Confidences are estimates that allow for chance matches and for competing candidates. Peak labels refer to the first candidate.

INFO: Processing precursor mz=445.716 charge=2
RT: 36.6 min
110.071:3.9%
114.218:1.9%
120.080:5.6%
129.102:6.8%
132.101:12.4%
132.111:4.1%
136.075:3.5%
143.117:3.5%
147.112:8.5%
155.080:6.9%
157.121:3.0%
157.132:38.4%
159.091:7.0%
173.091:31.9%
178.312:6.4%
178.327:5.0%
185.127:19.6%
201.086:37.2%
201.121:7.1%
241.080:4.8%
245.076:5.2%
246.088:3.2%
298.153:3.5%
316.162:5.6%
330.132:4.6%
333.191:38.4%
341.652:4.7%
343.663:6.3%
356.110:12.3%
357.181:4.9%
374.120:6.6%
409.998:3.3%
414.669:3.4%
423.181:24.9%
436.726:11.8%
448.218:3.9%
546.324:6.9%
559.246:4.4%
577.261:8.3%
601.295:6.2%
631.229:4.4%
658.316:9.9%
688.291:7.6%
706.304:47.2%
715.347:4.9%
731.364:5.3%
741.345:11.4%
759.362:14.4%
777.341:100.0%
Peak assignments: {"y1-H2O": 129.10, "y1": 147.11, "a2": 157.13, "Imm-W": 159.09, "int AE-CO": 173.09, "b2": 185.13, "int AE": 201.09, "int ED": 245.08, "y2-NH3": 316.16, "y2": 333.19, "int EED-H2O": 356.11, "int EED": 374.12, "y3": 448.22, "y4-H2O": 559.25, "y4": 577.26, "y5-H2O": 688.29, "y5": 706.30, "y6": 777.34}
Possible sequences:
- IAEEDWK (99%)
Mods: none; Calculated monoisotopic mass: 889.4181 Da; Matched intensity: 66%; Bonds covered: 6 of 6; Neutral mass: 889.417 Da

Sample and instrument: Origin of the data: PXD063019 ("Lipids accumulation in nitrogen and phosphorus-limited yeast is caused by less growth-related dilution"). The study's record names Yarrowia lipolytica and Rhodotorula toruloides. Recorded for this sample: strain: IFO0880; material: cells; method: label-free data-dependent acquisition, Orbitrap Fusion Lumos. Proteolytic enzyme: trypsin. The peptide ions were fragmented by HCD.